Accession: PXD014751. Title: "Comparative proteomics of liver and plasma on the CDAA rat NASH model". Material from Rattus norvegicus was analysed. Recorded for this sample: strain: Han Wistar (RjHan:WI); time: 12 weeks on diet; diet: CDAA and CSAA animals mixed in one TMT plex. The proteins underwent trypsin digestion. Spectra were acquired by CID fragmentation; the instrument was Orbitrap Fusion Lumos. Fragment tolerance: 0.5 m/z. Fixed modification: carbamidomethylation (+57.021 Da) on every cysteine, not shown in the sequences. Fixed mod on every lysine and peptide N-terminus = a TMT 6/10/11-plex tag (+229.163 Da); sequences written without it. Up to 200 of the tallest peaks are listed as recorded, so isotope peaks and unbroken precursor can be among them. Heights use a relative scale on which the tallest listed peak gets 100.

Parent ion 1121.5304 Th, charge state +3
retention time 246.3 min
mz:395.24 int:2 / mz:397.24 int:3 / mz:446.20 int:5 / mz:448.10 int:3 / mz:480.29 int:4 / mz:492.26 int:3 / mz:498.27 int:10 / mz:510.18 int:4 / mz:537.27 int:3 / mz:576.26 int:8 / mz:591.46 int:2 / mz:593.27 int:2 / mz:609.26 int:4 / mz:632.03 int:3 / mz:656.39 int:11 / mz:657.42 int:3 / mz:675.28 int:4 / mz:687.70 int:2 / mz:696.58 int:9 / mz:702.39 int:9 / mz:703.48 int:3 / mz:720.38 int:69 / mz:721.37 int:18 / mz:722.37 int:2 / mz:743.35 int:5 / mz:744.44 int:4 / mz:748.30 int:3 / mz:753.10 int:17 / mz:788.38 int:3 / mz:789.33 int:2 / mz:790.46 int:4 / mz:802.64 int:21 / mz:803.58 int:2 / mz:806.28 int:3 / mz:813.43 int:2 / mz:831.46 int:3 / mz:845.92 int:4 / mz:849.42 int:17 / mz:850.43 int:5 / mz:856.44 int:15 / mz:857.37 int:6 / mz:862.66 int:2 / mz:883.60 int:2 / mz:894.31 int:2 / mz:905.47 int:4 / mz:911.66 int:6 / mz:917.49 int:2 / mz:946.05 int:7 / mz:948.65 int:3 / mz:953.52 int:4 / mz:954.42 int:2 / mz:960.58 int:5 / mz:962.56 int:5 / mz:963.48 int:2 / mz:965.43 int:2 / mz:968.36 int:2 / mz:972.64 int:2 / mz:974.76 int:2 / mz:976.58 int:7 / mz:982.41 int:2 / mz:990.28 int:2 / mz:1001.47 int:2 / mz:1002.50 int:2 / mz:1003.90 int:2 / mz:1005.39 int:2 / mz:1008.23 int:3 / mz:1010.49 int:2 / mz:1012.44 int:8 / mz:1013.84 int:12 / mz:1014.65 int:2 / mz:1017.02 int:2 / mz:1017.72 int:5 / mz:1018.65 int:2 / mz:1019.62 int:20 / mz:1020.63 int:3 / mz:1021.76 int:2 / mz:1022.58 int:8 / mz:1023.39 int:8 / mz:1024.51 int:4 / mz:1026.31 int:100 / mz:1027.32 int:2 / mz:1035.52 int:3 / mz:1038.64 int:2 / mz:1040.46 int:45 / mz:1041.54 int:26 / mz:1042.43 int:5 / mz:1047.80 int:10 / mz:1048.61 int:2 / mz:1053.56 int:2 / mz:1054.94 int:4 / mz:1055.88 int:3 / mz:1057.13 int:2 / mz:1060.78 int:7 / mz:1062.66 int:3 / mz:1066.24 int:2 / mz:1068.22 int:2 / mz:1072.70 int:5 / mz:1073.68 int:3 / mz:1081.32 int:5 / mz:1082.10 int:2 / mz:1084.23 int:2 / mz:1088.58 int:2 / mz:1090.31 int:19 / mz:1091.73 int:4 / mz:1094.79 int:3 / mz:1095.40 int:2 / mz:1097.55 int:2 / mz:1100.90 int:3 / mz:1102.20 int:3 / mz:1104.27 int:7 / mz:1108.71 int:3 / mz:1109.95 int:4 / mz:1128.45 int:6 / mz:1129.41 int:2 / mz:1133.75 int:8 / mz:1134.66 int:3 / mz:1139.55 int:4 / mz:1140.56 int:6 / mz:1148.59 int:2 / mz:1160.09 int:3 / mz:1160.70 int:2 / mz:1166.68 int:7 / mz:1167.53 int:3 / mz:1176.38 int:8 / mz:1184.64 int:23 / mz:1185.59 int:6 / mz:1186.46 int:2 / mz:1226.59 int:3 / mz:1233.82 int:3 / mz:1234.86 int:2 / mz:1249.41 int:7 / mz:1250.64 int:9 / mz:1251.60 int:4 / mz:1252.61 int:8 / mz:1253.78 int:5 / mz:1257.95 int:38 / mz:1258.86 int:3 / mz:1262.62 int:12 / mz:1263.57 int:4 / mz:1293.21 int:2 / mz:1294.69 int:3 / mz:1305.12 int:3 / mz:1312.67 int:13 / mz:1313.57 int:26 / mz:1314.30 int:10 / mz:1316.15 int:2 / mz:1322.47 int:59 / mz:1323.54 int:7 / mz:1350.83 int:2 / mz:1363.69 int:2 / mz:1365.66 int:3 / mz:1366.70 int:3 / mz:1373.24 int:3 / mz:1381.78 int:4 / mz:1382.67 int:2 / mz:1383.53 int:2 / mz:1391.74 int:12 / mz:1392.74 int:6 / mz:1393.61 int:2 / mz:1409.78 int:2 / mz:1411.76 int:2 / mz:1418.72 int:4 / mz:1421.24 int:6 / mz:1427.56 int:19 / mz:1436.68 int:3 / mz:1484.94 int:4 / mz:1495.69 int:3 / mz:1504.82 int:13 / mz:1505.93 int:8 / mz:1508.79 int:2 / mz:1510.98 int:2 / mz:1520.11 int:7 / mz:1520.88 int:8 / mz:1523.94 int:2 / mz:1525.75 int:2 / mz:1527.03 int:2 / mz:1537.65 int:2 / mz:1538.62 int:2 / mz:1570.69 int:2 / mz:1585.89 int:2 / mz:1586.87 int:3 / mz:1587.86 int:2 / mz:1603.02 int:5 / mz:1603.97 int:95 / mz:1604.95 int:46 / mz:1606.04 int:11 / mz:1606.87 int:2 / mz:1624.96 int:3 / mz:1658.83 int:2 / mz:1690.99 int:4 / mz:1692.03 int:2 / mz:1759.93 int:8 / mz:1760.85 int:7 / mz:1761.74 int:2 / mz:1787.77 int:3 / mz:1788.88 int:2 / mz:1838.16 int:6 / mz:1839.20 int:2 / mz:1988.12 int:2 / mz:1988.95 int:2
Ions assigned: 395.24 is y4, 446.20 is b2, 492.26 is y5-H2O, 510.18 is y5, 656.39 is b4, 657.42 is b4 isotope, 696.58 is b10++, 702.39 is y7-H2O, 703.48 is y7-H2O isotope, 720.38 is y7, 721.37 is y7 isotope, 753.10 is b11++, 802.64 is b12++, 831.46 is y8-H2O, 849.42 is y8, 850.43 is y8 isotope, 856.44 is b6, 857.37 is b6 isotope, 1012.44 is y9, 1019.62 is b7, 1020.63 is b7 isotope, 1026.31 is b16++, 1090.31 is b17++, 1184.64 is y11, 1185.59 is y11 isotope, 1257.95 is b20++, 1262.62 is b9, 1263.57 is b9 isotope, 1312.67 is y12, 1322.47 is b21++, 1391.74 is b10, 1392.74 is b10 isotope, 1411.76 is y13, 1427.56 is b23++, 1504.82 is b11, 1505.93 is b11 isotope, 1525.75 is y14, 1586.87 is b12-NH3, 1587.86 is b12-NH3 isotope, 1603.97 is b12, 1604.95 is b12 isotope, 1690.99 is b13, 1692.03 is b13 isotope
Call: ESPLSLYNEELVSM(+15.99)NVQGDYEPIDATGF - 99%
Elemental formula: C145[13C]4H225N32[15N]O53S | Precursor error: -1.7 ppm | Intensity explained: 53% | Organism: Rattus norvegicus | Measured neutral mass: 3361.569 Da | Order not shown by the fragments: E1-S2, P3-L4, S5-L6, N8-E9, G18-D19, P22-I23, A25-F28